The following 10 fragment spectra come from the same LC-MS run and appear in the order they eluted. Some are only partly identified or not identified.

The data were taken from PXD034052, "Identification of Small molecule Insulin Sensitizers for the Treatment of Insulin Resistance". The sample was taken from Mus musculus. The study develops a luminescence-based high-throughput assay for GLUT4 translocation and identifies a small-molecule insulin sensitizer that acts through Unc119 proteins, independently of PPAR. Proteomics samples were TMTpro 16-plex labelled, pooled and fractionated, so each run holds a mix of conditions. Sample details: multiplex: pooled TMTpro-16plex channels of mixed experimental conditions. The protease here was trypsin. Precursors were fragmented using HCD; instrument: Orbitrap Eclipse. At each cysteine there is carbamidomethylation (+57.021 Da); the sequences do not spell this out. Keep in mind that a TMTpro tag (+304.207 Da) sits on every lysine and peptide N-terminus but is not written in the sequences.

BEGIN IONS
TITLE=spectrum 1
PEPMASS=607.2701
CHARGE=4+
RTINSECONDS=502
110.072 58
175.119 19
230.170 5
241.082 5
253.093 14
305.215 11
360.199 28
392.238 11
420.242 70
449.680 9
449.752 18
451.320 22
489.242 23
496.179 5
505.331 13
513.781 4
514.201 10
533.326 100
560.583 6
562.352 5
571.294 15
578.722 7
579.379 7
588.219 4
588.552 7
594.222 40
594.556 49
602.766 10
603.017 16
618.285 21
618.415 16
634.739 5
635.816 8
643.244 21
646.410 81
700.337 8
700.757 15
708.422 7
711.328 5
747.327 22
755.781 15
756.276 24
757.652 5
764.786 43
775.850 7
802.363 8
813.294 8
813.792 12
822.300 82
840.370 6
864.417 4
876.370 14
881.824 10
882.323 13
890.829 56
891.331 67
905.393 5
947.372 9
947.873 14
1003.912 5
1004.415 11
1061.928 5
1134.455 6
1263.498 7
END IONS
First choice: DLIHDQDEEEEEEEGQR with a sodium ion in place of a proton (+21.982 Da); the site is not settled, probable, 90%
Source protein: NSFL1 cofactor p47 (Nsfl1c, Q9CZ44)
Measured neutral mass: 2425.051 Da
Peak assignments: 533.326 = b2, 822.300 = y13 2+, 646.410 = b3, 420.242 = b1, 891.331 = y14 2+ isotope, 110.072 = H immonium, 890.829 = y14 2+, 594.556 = y14 3+ isotope, 764.786 = y12 2+, 594.222 = y14 3+, 360.199 = y3, 756.276 = y12-NH3 2+, 489.242 = y4, 747.327 = y6, 643.244 = y10 2+, 618.285 = y5, 175.119 = y1, 449.752 = b5 2+, 618.415 = a3, 603.017 = prec-NH3 4+, 755.781 = y12-H2O 2+, 571.294 = b7 2+, 700.757 = y11 2+, 253.093 = internal-HD, 876.370 = y7, 947.873 = y15 2+ isotope, 882.323 = y14-NH3 2+, 505.331 = a2, 813.792 = y13-NH3 2+, 305.215 = whole tag, 392.238 = b4 2+, 881.824 = y14-H2O 2+, 602.766 = prec-H2O 4+, 514.201 = y8 2+, 947.372 = y15 2+, 700.337 = b9 2+, 635.816 = b8 2+, 813.294 = y13-H2O 2+, 775.850 = b10 2+, 578.722 = y9 2+, 840.370 = b11 2+, 496.179 = internal-HDQD, 1003.912 = y16 2+, 513.781 = b6 2+

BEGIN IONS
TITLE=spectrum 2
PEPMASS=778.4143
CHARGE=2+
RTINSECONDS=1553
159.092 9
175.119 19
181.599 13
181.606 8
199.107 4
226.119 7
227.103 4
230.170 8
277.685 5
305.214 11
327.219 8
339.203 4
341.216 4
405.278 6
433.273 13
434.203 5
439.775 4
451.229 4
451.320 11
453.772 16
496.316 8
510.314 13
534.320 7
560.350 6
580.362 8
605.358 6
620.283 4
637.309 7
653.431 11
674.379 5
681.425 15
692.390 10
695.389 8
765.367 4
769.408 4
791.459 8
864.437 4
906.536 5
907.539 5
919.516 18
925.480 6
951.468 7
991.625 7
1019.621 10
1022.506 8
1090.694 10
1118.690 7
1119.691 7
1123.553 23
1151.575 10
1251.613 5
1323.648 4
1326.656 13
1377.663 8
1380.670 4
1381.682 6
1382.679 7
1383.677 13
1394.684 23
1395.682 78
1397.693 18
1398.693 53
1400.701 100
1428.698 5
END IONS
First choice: QTASVQWFER, confident, 99%
Modified residues: only the fixed ones
Error: +1.6 ppm
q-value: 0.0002
Source protein: Adenylosuccinate lyase (Adsl, P54822)
Measured neutral mass: 1554.814 Da
Peak assignments: 1123.553 = y9, 175.119 = y1, 919.516 = b6, 433.273 = b1, 305.214 = whole tag, 692.390 = b4, 159.092 = W immonium, 1022.506 = y8, 791.459 = b5, 534.320 = b2, 951.468 = y7, 637.309 = y4, 405.278 = a1, 605.358 = b3, 674.379 = b4-H2O, 434.203 = y3-NH3, 620.283 = y4-NH3, 765.367 = y5, 769.408 = prec-H2O 2+, 451.229 = y3, 864.437 = y6

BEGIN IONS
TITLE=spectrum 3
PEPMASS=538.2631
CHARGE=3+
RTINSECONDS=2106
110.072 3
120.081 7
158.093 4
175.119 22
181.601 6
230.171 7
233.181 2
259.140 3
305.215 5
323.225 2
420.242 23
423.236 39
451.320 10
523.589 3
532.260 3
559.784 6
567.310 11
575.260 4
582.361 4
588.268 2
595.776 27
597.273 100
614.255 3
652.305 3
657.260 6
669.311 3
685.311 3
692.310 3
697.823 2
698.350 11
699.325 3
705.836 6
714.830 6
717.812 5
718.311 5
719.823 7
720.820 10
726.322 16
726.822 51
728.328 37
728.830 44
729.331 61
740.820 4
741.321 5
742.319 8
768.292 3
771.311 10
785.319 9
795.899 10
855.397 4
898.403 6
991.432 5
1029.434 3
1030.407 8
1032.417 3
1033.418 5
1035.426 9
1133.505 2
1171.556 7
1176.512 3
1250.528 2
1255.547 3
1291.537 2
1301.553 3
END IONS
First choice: DFMIQGGDFTR with a sodium ion in place of a proton (+21.982 Da); the site is not settled, probable, 90%
Source protein: Peptidyl-prolyl cis-trans isomerase B (Ppib, P24369)
Measured neutral mass: 1611.767 Da
Peak assignments: 597.273 = y10 2+, 423.236 = y3, 420.242 = b1, 175.119 = y1, 567.310 = b2, 698.350 = b3, 785.319 = y7-NH3, 120.081 = F immonium, 898.403 = y8-NH3, 657.260 = y6-NH3, 305.215 = whole tag, 158.093 = y1-NH3, 1176.512 = y10-NH3, 532.260 = prec-H2O 3+, 259.140 = y2-NH3, 588.268 = y10-H2O 2+

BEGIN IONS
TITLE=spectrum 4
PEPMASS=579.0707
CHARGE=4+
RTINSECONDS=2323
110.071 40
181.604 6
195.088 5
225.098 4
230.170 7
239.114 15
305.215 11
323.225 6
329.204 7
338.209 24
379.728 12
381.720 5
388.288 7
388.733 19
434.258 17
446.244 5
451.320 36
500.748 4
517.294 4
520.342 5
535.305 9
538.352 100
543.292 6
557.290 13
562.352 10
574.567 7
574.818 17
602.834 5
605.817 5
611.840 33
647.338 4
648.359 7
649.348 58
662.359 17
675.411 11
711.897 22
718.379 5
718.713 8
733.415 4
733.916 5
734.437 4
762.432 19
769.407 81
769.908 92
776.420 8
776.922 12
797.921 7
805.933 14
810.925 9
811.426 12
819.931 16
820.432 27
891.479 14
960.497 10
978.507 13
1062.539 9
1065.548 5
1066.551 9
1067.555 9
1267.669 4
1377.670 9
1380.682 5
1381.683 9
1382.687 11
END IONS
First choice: no peptide assigned
Measured neutral mass: 2312.254 Da

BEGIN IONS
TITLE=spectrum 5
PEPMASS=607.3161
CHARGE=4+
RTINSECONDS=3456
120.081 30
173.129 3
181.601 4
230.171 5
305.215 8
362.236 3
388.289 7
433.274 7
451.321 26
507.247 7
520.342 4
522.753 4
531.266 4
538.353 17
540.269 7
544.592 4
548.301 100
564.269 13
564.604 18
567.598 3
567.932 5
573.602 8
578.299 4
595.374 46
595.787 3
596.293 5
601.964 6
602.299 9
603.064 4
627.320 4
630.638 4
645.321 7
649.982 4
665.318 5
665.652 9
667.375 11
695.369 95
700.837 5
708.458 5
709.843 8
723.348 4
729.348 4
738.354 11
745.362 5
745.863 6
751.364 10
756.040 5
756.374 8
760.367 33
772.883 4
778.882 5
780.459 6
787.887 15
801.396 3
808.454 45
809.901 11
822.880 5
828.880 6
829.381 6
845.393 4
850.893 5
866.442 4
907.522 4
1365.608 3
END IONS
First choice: GADFLVTEVENGGSLGSK, carrying a calcium ion in place of two protons (+37.947 Da) at an undetermined site, probable, 90%
Source protein: Pyruvate kinase PKM (Pkm, P52480)
Measured neutral mass: 2425.235 Da
Peak assignments: 548.301 = b3, 695.369 = b4, 595.374 = y3, 808.454 = b5, 760.367 = y12 2+, 120.081 = F immonium, 451.321 = y1, 538.353 = y2, 667.375 = a4, 809.901 = y13 2+, 751.364 = y12-H2O 2+, 709.843 = y11 2+, 305.215 = whole tag, 433.274 = b2, 645.321 = y10 2+, 780.459 = a5, 708.458 = y4, 700.837 = y11-H2O 2+, 596.293 = y9 2+ isotope, 907.522 = b6, 603.064 = prec-NH3 4+, 520.342 = y2-H2O, 866.442 = y14 2+, 595.787 = y9 2+, 362.236 = b1

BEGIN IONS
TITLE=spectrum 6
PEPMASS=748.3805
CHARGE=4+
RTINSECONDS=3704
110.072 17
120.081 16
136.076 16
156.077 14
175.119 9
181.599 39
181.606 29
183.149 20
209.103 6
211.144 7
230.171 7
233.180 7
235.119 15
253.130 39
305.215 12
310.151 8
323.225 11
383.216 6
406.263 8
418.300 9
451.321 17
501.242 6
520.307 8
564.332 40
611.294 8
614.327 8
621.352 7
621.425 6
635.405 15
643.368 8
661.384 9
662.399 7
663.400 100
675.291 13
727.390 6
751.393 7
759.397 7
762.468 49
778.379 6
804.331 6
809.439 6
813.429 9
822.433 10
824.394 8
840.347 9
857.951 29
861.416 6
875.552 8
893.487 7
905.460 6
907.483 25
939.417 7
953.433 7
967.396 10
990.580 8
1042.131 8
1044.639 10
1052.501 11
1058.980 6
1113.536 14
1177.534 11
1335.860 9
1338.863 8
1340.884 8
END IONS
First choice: TTGVVLDSGDGVTHAVPIYEGFAM(ox)PH, confident, 99%
Modified residues: oxidation on M24
Error: +3.8 ppm
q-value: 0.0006
Measured neutral mass: 2989.493 Da
Peak assignments: 663.400 = b4, 762.468 = b5, 564.332 = b3, 253.130 = y2, 857.951 = b15 2+, 907.483 = b16 2+, 183.149 = internal-PI-CO, 110.072 = H immonium, 120.081 = F immonium, 136.076 = Y immonium, 235.119 = y2-H2O, 635.405 = a4, 156.077 = y1, 1113.536 = y10-CH4SO, 675.291 = y6, 305.215 = whole tag, 1177.534 = y10, 822.433 = b14 2+, 967.396 = y8, 813.429 = b14-H2O 2+, 310.151 = internal-THA, 611.294 = y6-CH4SO, 406.263 = b1, 990.580 = b7, 875.552 = b6, 211.144 = internal-PI, 209.103 = internal-HA, 804.331 = y7

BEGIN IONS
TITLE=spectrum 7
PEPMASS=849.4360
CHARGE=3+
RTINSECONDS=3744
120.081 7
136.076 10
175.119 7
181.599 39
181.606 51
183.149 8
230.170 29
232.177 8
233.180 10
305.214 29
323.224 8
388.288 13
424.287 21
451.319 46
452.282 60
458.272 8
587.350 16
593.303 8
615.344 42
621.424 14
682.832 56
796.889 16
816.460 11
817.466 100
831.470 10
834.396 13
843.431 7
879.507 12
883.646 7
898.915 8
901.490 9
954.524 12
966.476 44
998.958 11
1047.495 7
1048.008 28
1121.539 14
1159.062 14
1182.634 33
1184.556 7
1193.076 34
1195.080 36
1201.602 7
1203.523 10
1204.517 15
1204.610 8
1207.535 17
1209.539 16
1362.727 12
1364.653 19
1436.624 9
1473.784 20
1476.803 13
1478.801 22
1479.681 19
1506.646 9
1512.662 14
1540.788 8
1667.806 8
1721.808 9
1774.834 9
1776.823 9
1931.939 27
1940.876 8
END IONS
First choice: FYPLEIDYGQDEEAVK with a sodium ion in place of a proton (+21.982 Da) (unlocalised), probable, 90%
Source protein: Poly [ADP-ribose] polymerase 1 (Parp1, P11103)
Measured neutral mass: 2545.286 Da
Peak assignments: 452.282 = b1, 682.832 = y9 2+, 451.319 = y1, 966.476 = y14 2+, 615.344 = b2, 1182.634 = b7, 305.214 = whole tag, 1048.008 = y15 2+, 1931.939 = y14, 424.287 = a1, 1364.653 = y9, 1479.681 = y10, 587.350 = a2, 796.889 = y11 2+, 621.424 = y3, 879.507 = y5, 954.524 = b5, 136.076 = Y immonium, 1721.808 = y12, 1201.602 = y8, 120.081 = F immonium, 843.431 = prec-H2O 3+

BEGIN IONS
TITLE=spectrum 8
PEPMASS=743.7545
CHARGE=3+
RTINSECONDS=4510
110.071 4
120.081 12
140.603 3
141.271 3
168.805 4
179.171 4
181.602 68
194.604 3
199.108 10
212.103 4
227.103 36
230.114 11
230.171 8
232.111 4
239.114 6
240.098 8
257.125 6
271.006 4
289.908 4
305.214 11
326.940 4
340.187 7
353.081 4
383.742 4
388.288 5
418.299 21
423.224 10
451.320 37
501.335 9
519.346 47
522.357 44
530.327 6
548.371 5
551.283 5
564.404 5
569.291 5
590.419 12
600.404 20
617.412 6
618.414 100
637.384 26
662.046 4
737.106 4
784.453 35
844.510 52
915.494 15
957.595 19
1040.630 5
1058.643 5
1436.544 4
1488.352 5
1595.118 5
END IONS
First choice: LTVPELTQQMFDAK, confident, 99%
Modified residues: only the fixed ones
Error: +2.0 ppm
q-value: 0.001
Measured neutral mass: 2228.242 Da
Peak assignments: 618.414 = b3, 844.510 = b5, 519.346 = b2, 522.357 = y2, 451.320 = y1, 227.103 = internal-PE, 784.453 = y4, 637.384 = y3, 418.299 = b1, 600.404 = b3-H2O, 957.595 = b6, 915.494 = y5, 590.419 = a3, 120.081 = F immonium, 230.114 = internal-TQ, 305.214 = whole tag, 199.108 = internal-PE-CO, 501.335 = b2-H2O, 340.187 = internal-PEL, 257.125 = internal-QQ, 1040.630 = b7-H2O, 1058.643 = b7, 569.291 = internal-PELTQ, 212.103 = internal-TQ-H2O

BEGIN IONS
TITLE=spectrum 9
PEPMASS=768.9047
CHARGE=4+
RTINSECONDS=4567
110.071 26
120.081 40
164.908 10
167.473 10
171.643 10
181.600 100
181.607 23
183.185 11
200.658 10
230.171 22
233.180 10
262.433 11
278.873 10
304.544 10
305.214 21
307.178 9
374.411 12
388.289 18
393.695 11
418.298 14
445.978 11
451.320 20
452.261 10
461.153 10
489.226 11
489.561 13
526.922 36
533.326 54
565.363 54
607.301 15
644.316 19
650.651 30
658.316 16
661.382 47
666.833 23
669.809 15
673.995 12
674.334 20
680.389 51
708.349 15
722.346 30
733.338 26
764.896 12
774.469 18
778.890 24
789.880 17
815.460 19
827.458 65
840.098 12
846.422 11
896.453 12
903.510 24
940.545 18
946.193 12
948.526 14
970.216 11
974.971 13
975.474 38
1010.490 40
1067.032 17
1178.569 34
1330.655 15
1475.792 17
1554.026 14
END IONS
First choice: IDQLECDHQLIQEALIFDNK plus a sodium ion in place of a proton (+21.982 Da), site not determined, probable, 90%
Source protein: Alpha-actinin-1 (Actn1, Q7TPR4)
Measured neutral mass: 3071.590 Da
Peak assignments: 827.458 = y4, 565.363 = y2, 533.326 = b2, 680.389 = y3, 661.382 = b3, 1010.490 = b14 2+, 120.081 = F immonium, 1178.569 = b7, 722.346 = b9 2+, 110.071 = H immonium, 778.890 = b10 2+, 903.510 = b5, 305.214 = whole tag, 451.320 = y1, 815.460 = y11 2+, 774.469 = b4, 940.545 = y5, 1067.032 = b15 2+, 658.316 = b8 2+, 418.298 = b1, 974.971 = b13 2+

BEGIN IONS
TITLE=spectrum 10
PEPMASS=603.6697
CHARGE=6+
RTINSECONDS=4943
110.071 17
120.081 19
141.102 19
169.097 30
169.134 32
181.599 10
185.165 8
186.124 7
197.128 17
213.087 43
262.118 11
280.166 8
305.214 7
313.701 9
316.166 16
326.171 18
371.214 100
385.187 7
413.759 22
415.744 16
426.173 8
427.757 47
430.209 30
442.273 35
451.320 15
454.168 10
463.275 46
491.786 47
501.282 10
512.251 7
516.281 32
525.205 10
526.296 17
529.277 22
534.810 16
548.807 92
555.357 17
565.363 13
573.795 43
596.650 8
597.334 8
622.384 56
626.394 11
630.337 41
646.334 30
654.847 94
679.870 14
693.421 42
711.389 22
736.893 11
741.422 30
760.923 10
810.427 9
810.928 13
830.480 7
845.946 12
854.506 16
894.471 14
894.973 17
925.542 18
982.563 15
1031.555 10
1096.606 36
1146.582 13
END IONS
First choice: HIADLAGNPDLVLPVPAFNVIN(deam)GGSHAGNK, confident, 99%
Modified residues: deamidation on N22
Error: +2.4 ppm
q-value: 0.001
Source protein: Beta-enolase (Eno3, P21550)
Measured neutral mass: 3615.975 Da
Peak assignments: 371.214 = b4 2+, 654.847 = b10 2+, 548.807 = b8 2+, 622.384 = y3, 427.757 = b5 2+, 491.786 = b7 2+, 463.275 = b6 2+, 573.795 = y9 2+, 213.087 = internal-PD, 693.421 = y4, 630.337 = y10 2+, 1096.606 = b8, 442.273 = b1, 169.134 = internal-PV-CO, 516.281 = y8 2+, 741.422 = b4, 169.097 = internal-PA, 430.209 = internal-PAFN, 646.334 = b10-NH3 2+, 529.277 = internal-PAFNV, 711.389 = b11 2+, 141.102 = internal-PA-CO, 120.081 = F immonium, 925.542 = b6, 326.171 = internal-PDL, 894.973 = y15 2+ isotope, 110.071 = H immonium, 197.128 = internal-PV, 555.357 = b2, 415.744 = y5 2+, 854.506 = b5, 316.166 = internal-PAF, 982.563 = b7, 451.320 = y1, 894.471 = y15 2+, 679.870 = y11 2+, 565.363 = y2, 810.928 = y13 2+ isotope, 1146.582 = y9, 845.946 = y14 2+, 262.118 = internal-FN, 626.394 = b3, 736.893 = y12 2+, 760.923 = b12 2+, 1031.555 = y8, 810.427 = y13 2+, 313.701 = b3 2+, 596.650 = y15 3+, 597.334 = b9 2+, 830.480 = y5, 305.214 = whole tag